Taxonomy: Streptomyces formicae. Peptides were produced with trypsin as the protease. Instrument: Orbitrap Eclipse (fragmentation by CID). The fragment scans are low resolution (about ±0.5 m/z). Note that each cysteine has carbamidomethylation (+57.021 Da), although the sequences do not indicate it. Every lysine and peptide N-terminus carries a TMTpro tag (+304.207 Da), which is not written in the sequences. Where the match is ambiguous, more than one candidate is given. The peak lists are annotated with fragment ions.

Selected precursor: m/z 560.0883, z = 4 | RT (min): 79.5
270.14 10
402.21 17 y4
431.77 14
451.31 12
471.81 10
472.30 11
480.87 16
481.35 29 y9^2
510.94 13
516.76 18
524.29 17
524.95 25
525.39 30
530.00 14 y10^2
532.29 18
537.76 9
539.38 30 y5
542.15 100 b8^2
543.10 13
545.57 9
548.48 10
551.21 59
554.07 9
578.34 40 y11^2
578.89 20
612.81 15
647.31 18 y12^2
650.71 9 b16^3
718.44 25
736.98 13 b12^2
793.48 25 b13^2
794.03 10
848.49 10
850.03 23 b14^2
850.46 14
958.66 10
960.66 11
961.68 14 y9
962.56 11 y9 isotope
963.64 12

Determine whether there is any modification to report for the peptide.
None to report.

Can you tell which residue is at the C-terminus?
Arginine (R).

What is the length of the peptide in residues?
Residue count: 19.

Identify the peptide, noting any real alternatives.
ITIANAGHPPPVLLHLGGR
Estimated confidence: fairly confident

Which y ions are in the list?
y4, y5, y9, y10, y11 and y12.

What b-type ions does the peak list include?
b8, b12, b13, b14 and b16.

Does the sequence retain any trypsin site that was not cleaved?
No missed sites.